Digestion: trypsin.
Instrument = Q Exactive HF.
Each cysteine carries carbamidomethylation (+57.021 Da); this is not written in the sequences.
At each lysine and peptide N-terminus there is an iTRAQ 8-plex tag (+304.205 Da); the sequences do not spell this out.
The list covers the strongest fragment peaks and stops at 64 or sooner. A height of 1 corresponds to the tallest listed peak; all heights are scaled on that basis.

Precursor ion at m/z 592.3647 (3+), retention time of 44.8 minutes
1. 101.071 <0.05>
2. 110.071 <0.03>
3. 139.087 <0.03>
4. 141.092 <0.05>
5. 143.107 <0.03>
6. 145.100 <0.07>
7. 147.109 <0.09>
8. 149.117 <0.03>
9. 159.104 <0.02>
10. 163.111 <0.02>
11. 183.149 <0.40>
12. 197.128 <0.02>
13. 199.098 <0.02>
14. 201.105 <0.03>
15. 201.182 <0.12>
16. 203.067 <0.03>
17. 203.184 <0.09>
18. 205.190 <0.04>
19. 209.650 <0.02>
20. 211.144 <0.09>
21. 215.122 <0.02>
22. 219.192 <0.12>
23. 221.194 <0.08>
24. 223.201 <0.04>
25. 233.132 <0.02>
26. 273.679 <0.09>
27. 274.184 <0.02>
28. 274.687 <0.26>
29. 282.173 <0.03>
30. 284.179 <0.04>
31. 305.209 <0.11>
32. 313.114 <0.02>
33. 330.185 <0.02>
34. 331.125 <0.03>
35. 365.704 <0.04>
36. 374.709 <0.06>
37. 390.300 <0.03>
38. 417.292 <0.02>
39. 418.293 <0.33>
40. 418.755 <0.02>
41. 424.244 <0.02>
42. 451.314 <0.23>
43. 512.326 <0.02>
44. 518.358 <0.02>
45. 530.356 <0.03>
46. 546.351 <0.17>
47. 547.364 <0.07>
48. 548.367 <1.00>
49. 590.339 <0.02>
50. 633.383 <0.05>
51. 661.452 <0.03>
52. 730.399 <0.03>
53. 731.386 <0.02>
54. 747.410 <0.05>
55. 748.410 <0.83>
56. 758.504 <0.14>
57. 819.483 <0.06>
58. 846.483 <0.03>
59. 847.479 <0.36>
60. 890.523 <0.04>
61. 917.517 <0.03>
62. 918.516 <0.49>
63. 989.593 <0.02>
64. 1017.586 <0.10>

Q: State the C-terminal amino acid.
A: Lysine [K].

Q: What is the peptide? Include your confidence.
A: LQSDVAVPIPK
Confidence: 0.99

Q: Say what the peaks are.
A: 101.071 (imm Q); 183.149 (int(PI-CO)); 197.128 (int(VP)); 203.067 (int(SD)); 211.144 (int(PI)); 274.687 (y2^2); 305.209 (intact tag); 313.114 (int(QSD-H2O)); 331.125 (int(QSD)); 390.300 (a1); 418.293 (b1); 451.314 (y1); 518.358 (a2); 530.356 (y2-H2O); 546.351 (b2); 548.367 (y2); 633.383 (b3); 661.452 (y3); 730.399 (b4-H2O); 731.386 (b4-NH3); 748.410 (b4); 758.504 (y4); 819.483 (a5); 847.479 (b5); 890.523 (a6); 918.516 (b6); 989.593 (a7); 1017.586 (b7)

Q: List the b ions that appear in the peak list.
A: b1, b2, b3, b4, b5, b6 and b7.

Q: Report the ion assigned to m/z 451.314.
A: m/z 451.314 corresponds to y1, i.e. the last residue (K), charge 1+.

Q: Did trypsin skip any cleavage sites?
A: None were missed.